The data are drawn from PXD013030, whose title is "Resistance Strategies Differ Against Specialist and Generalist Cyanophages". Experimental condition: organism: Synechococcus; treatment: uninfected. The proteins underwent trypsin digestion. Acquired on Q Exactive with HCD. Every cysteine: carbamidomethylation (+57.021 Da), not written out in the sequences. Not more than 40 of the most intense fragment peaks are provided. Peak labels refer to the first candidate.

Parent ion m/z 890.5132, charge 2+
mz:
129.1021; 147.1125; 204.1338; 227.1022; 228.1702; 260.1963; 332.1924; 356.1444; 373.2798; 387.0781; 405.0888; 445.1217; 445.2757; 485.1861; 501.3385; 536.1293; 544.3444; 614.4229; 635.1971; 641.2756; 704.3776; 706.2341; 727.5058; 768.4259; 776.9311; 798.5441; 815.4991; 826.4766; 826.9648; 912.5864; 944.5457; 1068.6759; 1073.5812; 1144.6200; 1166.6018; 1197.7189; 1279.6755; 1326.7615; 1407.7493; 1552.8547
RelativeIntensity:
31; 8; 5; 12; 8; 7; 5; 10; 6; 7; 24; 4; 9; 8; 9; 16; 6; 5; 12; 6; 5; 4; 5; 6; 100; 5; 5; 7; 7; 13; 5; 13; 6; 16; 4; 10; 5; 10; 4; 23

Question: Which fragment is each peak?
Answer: 129.10: y1-H2O, 147.11: y1, 227.10: internal PE, 228.17: b2, 260.20: y2, 356.14: internal PEE, 373.28: y3, 485.19: internal PEEE, 501.34: y4, 614.42: y5, 641.28: internal PEEEGV, 704.38: b13++, 727.51: y6, 776.93: y14++, 798.54: y7, 912.59: y8, 1068.68: y10, 1166.60: b11, 1197.72: y11, 1279.68: b12, 1326.76: y12, 1407.75: b13, 1552.85: y14

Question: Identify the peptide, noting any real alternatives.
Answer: KVPEEEGVNALIQLIK 99%

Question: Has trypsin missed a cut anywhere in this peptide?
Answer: 1 missed, following K1.

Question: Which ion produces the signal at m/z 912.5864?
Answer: The signal at m/z 912.5864 corresponds to y8, namely the last 8 residues (NALIQLIK), charge 1+.

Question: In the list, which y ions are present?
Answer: y1, y2, y3, y4, y5, y6, y7, y8, y10, y11, y12 and y14.